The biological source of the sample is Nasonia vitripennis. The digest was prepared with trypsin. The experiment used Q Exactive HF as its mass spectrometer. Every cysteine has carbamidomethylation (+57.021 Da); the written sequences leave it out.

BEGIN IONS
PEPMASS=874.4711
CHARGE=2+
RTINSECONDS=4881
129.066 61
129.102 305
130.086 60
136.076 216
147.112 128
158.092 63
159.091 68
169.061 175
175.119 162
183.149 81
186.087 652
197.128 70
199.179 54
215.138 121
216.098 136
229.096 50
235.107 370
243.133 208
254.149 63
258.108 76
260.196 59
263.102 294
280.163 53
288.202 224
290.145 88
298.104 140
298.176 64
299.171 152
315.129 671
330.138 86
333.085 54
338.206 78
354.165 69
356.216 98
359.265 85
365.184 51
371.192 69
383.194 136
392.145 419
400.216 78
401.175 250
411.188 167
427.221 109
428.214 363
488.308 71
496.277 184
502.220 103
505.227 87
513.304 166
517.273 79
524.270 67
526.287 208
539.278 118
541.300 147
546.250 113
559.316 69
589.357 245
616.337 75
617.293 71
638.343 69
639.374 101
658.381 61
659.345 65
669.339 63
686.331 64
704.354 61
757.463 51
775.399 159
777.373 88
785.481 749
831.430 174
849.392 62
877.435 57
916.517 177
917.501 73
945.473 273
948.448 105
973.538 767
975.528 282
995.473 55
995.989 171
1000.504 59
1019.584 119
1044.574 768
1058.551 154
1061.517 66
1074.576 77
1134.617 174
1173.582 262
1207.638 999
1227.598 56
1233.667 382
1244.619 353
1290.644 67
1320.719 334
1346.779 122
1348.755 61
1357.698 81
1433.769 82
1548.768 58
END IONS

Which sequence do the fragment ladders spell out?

For precursor m/z 874.4711 and charge 2+: neutral mass 1746.928 Da.

Start at 19.018 (water plus a proton) and follow the y series from the C-terminus:
y1 147.112: +128.094 = K
y2 260.196: +113.084 = L/I
y3 359.265: +99.069 = V
y4 488.308: +129.043 = E
y5 589.357: +101.049 = T
y7 785.481: +196.124 = tentatively P + V, order unknown
y8 916.517: +131.036 = M
y9 973.538: +57.021 = G
y10 1044.574: +71.036 = A
y11 1207.638: +163.064 = Y
y12 1320.719: +113.081 = L/I
What remains between the final y ion and the whole peptide (MH+)? 427.22 = a gap (residues unknown)

b ions read from the N-terminal end; the starting point is a proton (1.007):
b2 186.087: +185.080 = tentatively A + N, or G + Q, order unknown
b3 315.129: +129.042 = E
b4 428.214: +113.085 = L/I
b5 541.300: +113.086 = L/I
b7 775.399: +234.099 = tentatively A + Y, or F + S, or H + P, order unknown

So far the sequence reads <gap 185.080>ELLYAGM<gap 196.124>TEVLK, with masses in place of the unread parts. Read L as L or I.

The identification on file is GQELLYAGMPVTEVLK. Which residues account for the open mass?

185.080 = GQ (calculated 185.080)
196.124 = PV (calculated 196.121)
The whole peptide comes to 1746.923 Da, against 1746.928 measured.

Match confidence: 0.99
Ion assignments:
- y11, 1207.64
- y10, 1044.57
- y9, 973.54
- y7, 785.48
- b3, 315.13
- b2, 186.09
- internal YA, 235.11
- b4, 428.21
- y12, 1320.72
- y1-H2O, 129.10
- y5, 589.36
- imm. Y, 136.08
- internal PVTEV, 526.29
- internal EL, 243.13
- y8, 916.52
- b2-NH3, 169.06
- b4-NH3, 411.19
- a5, 513.30
- b7, 775.40
- b5, 541.30
- b3-NH3, 298.10
- y1, 147.11
- internal EL-CO, 215.14
- internal PVTE, 427.22
- internal PVTEVL, 639.37
- internal ELL, 356.22
- y3, 359.27
- internal ELL-H2O, 338.21
- a4, 400.22
- internal QE, 258.11
- y4, 488.31
- internal PV, 197.13
- internal QEL, 371.19
- b5-NH3, 524.27
- internal PVT, 298.18
- a2, 158.09
- internal AG, 129.07
- y1-NH3, 130.09
- y2, 260.20
- internal PVT-H2O, 280.16